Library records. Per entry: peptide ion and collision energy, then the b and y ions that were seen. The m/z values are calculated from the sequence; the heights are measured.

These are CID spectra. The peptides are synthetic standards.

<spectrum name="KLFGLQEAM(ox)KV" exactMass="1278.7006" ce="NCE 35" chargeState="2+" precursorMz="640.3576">
<mz>1162.629 1151.613 1038.529 1034.534 891.460 887.499 834.439 816.461 721.355 687.419 593.296 581.818 576.310 559.360 519.768 517.771 464.254 446.276 446.234 444.253 393.217 389.255 361.181 344.213 297.152 246.181 242.186</mz>
<int>477 5151 8324 9999 4934 4201 1070 4909 2346 2228 1958 5727 1162 5732 290 877 4023 1133 1133 576 1330 1849 420 27 42 1977 1122</int>
<ann>"b10" "y10" "y9" "b9" "y8" "b8" "y7" "b7" "y6" "b6" "y5" "b10^2" "y10^2" "b5" "y9^2" "b9^2" "y4" "b4" "y8^2" "b8^2" "y3" "b3" "y6^2" "b6^2" "y5^2" "y2" "b2"</ann>
</spectrum>

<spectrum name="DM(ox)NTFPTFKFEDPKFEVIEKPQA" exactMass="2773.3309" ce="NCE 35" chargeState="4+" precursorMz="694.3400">
<mz>1714.778 1489.630 1285.715 1279.120 1256.642 1245.561 1230.593 1166.546 1149.096 1098.492 1060.567 1045.482 995.948 976.512 970.398 931.427 913.499 902.978 857.893 853.082 838.930 838.097 823.329 820.731 800.083 793.845 784.456 778.033 766.400 765.396 745.319 722.281 717.377 687.805 685.388 685.026 664.301 643.361 625.229 623.284 621.287 602.321 594.835 572.304 572.264 559.622 549.750 510.600 478.160 467.586 443.261 429.243 377.113 343.198 315.166 263.070 222.134 218.114</mz>
<int>3 10 10 19 7 25 6 94 36 107 328 290 351 191 243 629 287 235 361 592 2153 4433 226 151 1471 405 477 258 2264 240 2489 262 1168 213 3278 3278 5180 9999 543 420 551 419 453 853 853 170 200 192 494 103 194 82 185 116 329 361 4 78</int>
<ann>"b14" "b12" "y11" "b21^2" "y21^2" "b10" "b20^2" "b19^2" "y19^2" "b9" "y9" "b17^2" "b16^2" "y16^2" "b8" "b15^2" "y8" "y15^2" "b14^2" "b21^3" "y14^2" "y21^3" "b7" "b20^3" "y20^3" "b13^2" "y7" "b19^3" "y19^3" "y13^2" "b12^2" "b6" "y18^3" "b11^2" "y6" "y17^3" "b16^3" "y11^2" "b5" "b10^2" "b15^3" "y15^3" "y10^2" "y5" "b14^3" "y14^3" "b9^2" "y13^3" "b4" "y12^3" "y4" "y11^3" "b3" "y6^2" "y3" "b2" "y4^2" "y2"</ann>
</spectrum>

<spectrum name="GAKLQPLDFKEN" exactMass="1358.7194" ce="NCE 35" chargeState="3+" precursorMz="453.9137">
<mz>970.536 862.430 823.467 765.378 708.440 652.294 651.856 616.338 614.340 595.356 552.290 549.819 537.267 498.303 495.748 485.771 431.719 412.237 390.198 383.193 370.245 354.724 326.650 298.182 269.137 262.103 257.161 249.655 133.061 129.084 129.066</mz>
<int>3 163 43 167 246 9999 35 437 347 305 120 27 1588 2456 84 163 2724 1806 231 7 175 6210 805 1904 75 11 48 167 13 23 23</int>
<ann>"b9" "y7" "b8" "y6" "b7" "y5" "y11^2" "y10^2" "b11^2" "b6" "y9^2" "b10^2" "y4" "b5" "y8^2" "b9^2" "y7^2" "b8^2" "y3" "y6^2" "b4" "b7^2" "y5^2" "b6^2" "y4^2" "y2" "b3" "b5^2" "y1" "b3^2" "b2"</ann>
</spectrum>

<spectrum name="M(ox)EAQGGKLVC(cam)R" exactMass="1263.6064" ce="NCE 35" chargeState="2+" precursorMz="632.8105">
<mz>1117.578 1090.502 988.536 930.471 917.499 831.403 789.440 732.419 718.319 675.397 590.224 559.293 547.302 545.755 533.202 494.771 476.181 459.253 434.218 416.205 395.224 348.122 338.202 335.150 277.085</mz>
<int>70 768 1529 1265 2624 990 5761 4545 698 752 690 772 3628 513 827 9999 1205 583 3945 130 351 2276 81 2793 1470</int>
<ann>"y10" "b10" "y9" "b9" "y8" "b8" "y7" "y6" "b7" "y5" "b6" "y10^2" "y4" "b10^2" "b5" "y9^2" "b4" "y8^2" "y3" "b8^2" "y7^2" "b3" "y5^2" "y2" "b2"</ann>
</spectrum>

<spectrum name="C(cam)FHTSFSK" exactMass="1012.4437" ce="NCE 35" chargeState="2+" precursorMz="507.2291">
<mz>867.345 853.420 780.313 706.352 633.245 569.293 546.213 468.245 445.165 434.176 427.214 390.660 381.213 353.680 308.106 285.150 234.145 147.113</mz>
<int>1409 348 813 9999 427 5331 780 2179 2988 121 1579 19 673 5283 1622 92 831 193</int>
<ann>"b7" "y7" "b6" "y6" "b5" "y5" "b4" "y4" "b3" "b7^2" "y7^2" "b6^2" "y3" "y6^2" "b2" "y5^2" "y2" "y1"</ann>
</spectrum>

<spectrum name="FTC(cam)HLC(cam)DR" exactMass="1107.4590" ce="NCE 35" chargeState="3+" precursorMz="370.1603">
<mz>700.320 659.297 563.261 546.213 481.203 467.681 450.177 430.679 410.167 409.154 350.663 330.152 290.146 282.134 273.610 249.123 225.592 175.119</mz>
<int>194 4 532 267 8666 186 734 9999 55 57 606 156 129 837 225 1317 17 372</int>
<ann>"y5" "b5" "y4" "b4" "y7^2" "b7^2" "y3" "y6^2" "b6^2" "b3" "y5^2" "b5^2" "y2" "y4^2" "b4^2" "b2" "y3^2" "y1"</ann>
</spectrum>

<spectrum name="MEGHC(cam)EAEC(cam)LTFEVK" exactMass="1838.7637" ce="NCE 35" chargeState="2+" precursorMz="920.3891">
<mz>1708.731 1693.666 1594.597 1579.688 1522.667 1465.554 1385.608 1318.486 1225.577 1217.438 1104.354 1096.534 1025.497 944.324 896.455 854.869 847.336 815.281 797.802 790.348 761.837 744.244 736.424 733.281 693.307 659.747 623.340 615.201 613.292 609.223 552.681 522.292 513.252 455.171 408.144 375.224 318.112 261.090</mz>
<int>37 1197 2490 365 87 1321 7870 1899 4650 2868 1260 4311 3003 2759 3640 1235 964 2080 1179 9999 4077 2566 1027 570 370 523 2455 1649 156 146 105 1514 64 1256 26 545 89 49</int>
<ann>"y14" "b14" "b13" "y13" "y12" "b12" "y11" "b11" "y10" "b10" "b9" "y9" "y8" "b8" "y7" "y14^2" "b14^2" "b7" "b13^2" "y13^2" "y12^2" "b6" "y6" "b12^2" "y11^2" "b11^2" "y5" "b5" "y10^2" "b10^2" "b9^2" "y4" "y8^2" "b4" "b7^2" "y3" "b3" "b2"</ann>
</spectrum>

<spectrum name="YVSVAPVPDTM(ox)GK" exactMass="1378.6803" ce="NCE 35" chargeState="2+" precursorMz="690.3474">
<mz>1233.582 1216.624 1176.561 1117.556 1030.524 1029.525 931.455 928.477 860.418 813.451 763.365 716.398 664.297 617.329 608.816 567.244 559.282 520.277 515.766 466.231 452.217 449.239 382.186 351.170 350.171 332.652 263.139 204.134</mz>
<int>15 5 50 1439 423 30 3630 113 9999 17 138 828 2429 93 47 52 831 2115 17 496 173 298 4 77 275 646 540 10</int>
<ann>"b12" "y12" "b11" "y11" "y10" "b10" "y9" "b9" "y8" "b8" "y7" "b7" "y6" "b6" "y12^2" "y5" "y11^2" "b5" "y10^2" "y9^2" "y4" "b4" "y7^2" "y3" "b3" "y6^2" "b2" "y2"</ann>
</spectrum>

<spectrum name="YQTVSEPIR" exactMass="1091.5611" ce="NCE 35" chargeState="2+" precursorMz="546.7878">
<mz>929.505 918.457 805.373 801.446 708.320 700.399 601.330 579.277 514.298 492.245 465.256 401.227 393.177 385.256 301.169 292.129 288.203 175.119</mz>
<int>60 158 22 9999 337 2224 3598 162 707 517 247 29 862 1213 7 4331 31 113</int>
<ann>"y8" "b8" "b7" "y7" "b6" "y6" "y5" "b5" "y4" "b4" "y8^2" "y7^2" "b3" "y3" "y5^2" "b2" "y2" "y1"</ann>
</spectrum>

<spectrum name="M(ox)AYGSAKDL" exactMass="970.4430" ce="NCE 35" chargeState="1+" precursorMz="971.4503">
<mz>840.356 824.415 753.378 725.329 597.234 590.314 533.293 526.197 446.261 439.165 382.143 375.224</mz>
<int>9999 329 7294 2534 2070 4004 4716 540 1169 163 391 1348</int>
<ann>"b8" "y8" "y7" "b7" "b6" "y6" "y5" "b5" "y4" "b4" "b3" "y3"</ann>
</spectrum>